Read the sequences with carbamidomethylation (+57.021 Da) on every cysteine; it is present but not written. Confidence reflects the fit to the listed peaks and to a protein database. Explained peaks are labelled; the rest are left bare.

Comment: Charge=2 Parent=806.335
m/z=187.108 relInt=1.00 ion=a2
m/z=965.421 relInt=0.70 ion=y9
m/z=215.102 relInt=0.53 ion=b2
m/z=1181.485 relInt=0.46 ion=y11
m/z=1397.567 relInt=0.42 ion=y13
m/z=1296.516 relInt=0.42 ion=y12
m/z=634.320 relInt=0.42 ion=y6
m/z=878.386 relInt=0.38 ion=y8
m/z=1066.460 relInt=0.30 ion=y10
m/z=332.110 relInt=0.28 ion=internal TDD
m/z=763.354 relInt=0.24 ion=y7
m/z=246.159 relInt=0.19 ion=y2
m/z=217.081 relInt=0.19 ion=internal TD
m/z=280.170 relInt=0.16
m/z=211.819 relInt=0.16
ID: DVTDDTSDESTAEAR, 99%
Share of listed intensity explained: 95%
Backbone bonds with an ion: 9 of 14
Protein's organism: Ramazzottius varieornatus
Measured neutral mass: 1610.655 Da

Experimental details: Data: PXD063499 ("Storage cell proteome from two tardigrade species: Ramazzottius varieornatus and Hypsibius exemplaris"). Species in the dataset: Ramazzottius varieornatus and Hypsibius exemplaris. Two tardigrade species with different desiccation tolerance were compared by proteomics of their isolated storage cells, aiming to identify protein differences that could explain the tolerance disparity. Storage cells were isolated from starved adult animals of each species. Storage cells from 100 starved adults per replicate isolated in HBSS, filtered (35 µm), processed with iST kit (lysis, trypsin digestion); nanoLC C18 120 min gradient, Orbitrap Exploris 480 with FAIMS (CV -45/-60), DDA HCD. Experimental condition: material: storage cells; treatment: starved 48 h. Peptides were generated by digestion with trypsin. Spectra were recorded on Orbitrap Exploris 480 using HCD fragmentation.